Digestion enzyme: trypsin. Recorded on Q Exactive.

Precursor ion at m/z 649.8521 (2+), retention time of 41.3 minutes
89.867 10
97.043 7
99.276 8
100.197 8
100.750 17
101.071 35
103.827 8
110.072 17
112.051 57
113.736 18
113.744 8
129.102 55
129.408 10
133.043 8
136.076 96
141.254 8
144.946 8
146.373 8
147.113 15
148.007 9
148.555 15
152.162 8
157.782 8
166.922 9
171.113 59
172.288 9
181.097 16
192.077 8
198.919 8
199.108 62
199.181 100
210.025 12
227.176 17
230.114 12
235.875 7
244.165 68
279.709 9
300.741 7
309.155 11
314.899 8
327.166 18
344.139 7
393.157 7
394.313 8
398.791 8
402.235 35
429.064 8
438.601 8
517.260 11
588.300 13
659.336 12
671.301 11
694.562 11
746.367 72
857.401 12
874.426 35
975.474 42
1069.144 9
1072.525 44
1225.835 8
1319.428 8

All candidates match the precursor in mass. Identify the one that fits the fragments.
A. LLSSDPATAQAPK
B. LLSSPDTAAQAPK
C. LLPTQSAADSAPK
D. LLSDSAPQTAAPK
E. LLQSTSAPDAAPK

Option C.

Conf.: confident
Fragment ions:
m/z 147.113: y1
m/z 244.165: y2
m/z 402.235: y4
m/z 517.260: y5
m/z 588.300: y6
m/z 659.336: y7
m/z 746.367: y8
m/z 874.426: y9
m/z 975.474: y10
m/z 1072.525: y11
m/z 227.176: b2
m/z 129.102: y1-H2O
m/z 857.401: y9-NH3
m/z 199.181: a2
m/z 230.114: int SAA
m/z 309.155: int PTQ-H2O
m/z 327.166: int PTQ
m/z 101.071: immonium Q